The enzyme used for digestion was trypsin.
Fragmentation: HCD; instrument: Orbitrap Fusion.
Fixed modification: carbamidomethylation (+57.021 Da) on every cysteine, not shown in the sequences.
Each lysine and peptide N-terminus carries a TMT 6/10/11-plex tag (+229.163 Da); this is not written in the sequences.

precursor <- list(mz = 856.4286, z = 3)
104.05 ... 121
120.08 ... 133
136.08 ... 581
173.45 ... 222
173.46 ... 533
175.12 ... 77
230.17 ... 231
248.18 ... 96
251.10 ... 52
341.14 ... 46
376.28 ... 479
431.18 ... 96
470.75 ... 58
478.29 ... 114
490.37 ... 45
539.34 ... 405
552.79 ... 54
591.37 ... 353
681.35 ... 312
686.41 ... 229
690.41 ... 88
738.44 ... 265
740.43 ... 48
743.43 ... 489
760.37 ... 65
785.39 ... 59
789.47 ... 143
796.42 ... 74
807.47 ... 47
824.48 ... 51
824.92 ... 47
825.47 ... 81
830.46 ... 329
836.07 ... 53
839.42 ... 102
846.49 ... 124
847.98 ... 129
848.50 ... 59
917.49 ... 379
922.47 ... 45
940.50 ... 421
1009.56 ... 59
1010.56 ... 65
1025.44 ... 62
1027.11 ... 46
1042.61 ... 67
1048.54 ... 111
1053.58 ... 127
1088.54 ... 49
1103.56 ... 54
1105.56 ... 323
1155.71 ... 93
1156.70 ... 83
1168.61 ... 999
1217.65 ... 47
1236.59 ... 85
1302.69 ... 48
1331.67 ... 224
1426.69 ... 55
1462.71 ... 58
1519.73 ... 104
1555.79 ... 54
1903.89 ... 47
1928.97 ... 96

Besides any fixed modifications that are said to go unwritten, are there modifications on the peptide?
None to report.

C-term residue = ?
The residue is lysine (K).

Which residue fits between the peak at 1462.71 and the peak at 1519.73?
Taking the difference yields 57.02, in agreement with glycine (G), residue mass 57.02.

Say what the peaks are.
376.28 y1 | 539.34 y2 | 686.41 y3 | 743.43 y4 | 830.46 y5 | 917.49 y6 | 1048.54 y7 | 1105.56 y8 | 1236.59 y9 | 478.29 b2 | 591.37 b3 | 738.44 b4 | 825.47 b5 | 940.50 b6 | 1053.58 b7 | 1168.61 b8 | 1331.67 b9 | 1462.71 b10 | 1519.73 b11 | 1088.54 y8-17 | 807.47 b5-18 | 431.18 int(SDLD) | 104.05 immonium M | 120.08 immonium F | 136.08 immonium Y | 230.17 cleaved tag

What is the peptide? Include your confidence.
TFIFSDLDYMGMSSGFYK
Certainty: firm, 99%

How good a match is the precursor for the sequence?
Calculated m/z: 856.4249; error: +4.3 ppm.

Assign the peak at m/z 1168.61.
m/z 1168.61, ion b8, the first 8 residues (TFIFSDLD), charge 1+.

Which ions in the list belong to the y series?
y1, y2, y3, y4, y5, y6, y7, y8 and y9.